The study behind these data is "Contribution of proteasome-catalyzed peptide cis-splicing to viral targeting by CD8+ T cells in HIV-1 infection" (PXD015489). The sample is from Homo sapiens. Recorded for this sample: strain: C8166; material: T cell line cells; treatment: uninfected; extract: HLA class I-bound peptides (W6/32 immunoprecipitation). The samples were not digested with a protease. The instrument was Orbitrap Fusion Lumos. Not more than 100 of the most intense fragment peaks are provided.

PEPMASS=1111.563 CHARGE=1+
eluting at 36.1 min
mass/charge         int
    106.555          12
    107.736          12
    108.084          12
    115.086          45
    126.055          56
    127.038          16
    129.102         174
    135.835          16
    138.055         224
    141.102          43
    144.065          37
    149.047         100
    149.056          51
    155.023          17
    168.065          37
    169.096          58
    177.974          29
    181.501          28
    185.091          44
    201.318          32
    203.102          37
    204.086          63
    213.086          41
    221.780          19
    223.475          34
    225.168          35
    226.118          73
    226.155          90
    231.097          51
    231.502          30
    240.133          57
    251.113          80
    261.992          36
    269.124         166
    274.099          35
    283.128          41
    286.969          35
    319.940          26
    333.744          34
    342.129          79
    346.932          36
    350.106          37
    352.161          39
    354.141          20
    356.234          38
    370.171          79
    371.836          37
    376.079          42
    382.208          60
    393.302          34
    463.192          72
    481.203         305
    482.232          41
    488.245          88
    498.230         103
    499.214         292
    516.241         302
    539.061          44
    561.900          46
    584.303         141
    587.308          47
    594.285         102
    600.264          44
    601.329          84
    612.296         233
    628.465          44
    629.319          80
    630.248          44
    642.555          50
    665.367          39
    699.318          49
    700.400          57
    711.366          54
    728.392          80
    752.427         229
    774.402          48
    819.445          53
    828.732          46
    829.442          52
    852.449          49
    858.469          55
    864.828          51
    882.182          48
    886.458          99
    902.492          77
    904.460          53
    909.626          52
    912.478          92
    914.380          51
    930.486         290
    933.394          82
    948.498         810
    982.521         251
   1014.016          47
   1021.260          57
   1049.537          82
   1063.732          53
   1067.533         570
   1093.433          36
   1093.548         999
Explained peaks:
283.128	y2
752.427	y6
982.521	y8
231.097	b2
516.241	b4
629.319	b5
728.392	b6
829.442	b7
930.486	b8
498.230	b4-H2O
499.214	b4-NH3
612.296	b5-NH3
711.366	b6-NH3
912.478	b8-H2O
203.102	a2
488.245	a4
601.329	a5
700.400	a6
902.492	a8
1093.548	precursor-H2O
Match: ETERIVTTY
Match confidence: near certain
Modified residues: none; Molecular formula: C48H78N12O18; Matched intensity: 38%; Precursor neutral mass: 1110.556 Da